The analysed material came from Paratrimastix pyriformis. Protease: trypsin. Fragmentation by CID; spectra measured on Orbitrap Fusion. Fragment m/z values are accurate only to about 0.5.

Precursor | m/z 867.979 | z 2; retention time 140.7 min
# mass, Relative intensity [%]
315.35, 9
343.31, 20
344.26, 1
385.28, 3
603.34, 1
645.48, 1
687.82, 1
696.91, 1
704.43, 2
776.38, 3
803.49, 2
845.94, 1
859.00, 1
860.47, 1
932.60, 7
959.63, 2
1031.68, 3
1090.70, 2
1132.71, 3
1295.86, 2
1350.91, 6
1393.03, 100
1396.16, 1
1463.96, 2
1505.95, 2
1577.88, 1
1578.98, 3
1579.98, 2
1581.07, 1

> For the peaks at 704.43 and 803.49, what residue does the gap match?
Delta = 99.06; match: valine (V) (residue mass 99.07).

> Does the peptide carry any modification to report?
Yes, modified as follows: a TMT 6/10/11-plex tag on the N-terminus.

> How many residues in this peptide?
13 residues long.

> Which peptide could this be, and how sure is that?
[TMT6plex]-IPYTVGVMMELPR
Confidence: very high

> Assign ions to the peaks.
315.35 [a1], 343.31 [b1], 385.28 [y3], 645.48 [y5], 704.43 [b4], 776.38 [y6], 803.49 [b5], 932.60 [y8], 959.63 [b7], 1031.68 [y9], 1090.70 [b8], 1132.71 [y10], 1350.91 [b10], 1393.03 [y12], 1463.96 [b11]

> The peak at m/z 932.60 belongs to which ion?
Assignment for m/z 932.60: y8, i.e. the last 8 residues (GVMMELPR), charge 1+.

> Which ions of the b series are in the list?
b1, b4, b5, b7, b8, b10 and b11.

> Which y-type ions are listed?
y3, y5, y6, y8, y9, y10 and y12.